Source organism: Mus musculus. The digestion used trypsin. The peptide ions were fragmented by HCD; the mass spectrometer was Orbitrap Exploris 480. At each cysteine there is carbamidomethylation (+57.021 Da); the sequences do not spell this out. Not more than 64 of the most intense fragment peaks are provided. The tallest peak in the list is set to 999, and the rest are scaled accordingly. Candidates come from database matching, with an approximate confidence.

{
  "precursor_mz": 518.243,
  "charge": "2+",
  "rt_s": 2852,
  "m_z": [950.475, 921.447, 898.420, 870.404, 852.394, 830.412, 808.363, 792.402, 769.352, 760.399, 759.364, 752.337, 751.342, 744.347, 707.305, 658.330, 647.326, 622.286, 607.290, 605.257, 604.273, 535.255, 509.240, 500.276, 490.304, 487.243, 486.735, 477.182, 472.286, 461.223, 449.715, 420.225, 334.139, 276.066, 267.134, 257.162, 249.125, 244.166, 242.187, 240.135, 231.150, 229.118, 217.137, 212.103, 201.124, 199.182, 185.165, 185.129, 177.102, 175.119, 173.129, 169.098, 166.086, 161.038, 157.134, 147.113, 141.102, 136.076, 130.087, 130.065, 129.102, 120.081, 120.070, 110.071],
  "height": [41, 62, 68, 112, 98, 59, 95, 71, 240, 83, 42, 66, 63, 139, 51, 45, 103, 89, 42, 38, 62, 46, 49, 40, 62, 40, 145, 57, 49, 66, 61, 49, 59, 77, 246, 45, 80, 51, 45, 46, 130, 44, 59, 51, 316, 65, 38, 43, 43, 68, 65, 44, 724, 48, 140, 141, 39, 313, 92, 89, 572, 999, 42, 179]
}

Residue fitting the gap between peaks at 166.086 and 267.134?
The residue matching the gap of 101.048 is threonine (T), residue mass 101.048.

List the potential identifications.
KQYDSFTF
Estimated confidence: very strong
Not ruled out: none

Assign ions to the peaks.
  166.086 y1
  267.134 y2
  257.162 b2
  420.225 b3
  535.255 b4
  622.286 b5
  769.352 b6
  870.404 b7
  249.125 y2-H2O
  240.135 b2-NH3
  604.273 b5-H2O
  605.257 b5-NH3
  751.342 b6-H2O
  752.337 b6-NH3
  852.394 b7-H2O
  509.240 parent-H2O 2+
  120.081 imm(F)
  136.076 imm(Y)

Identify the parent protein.
Transmembrane emp24 domain-containing protein 7 (Tmed7, D3YZZ5), residues 91 to 98.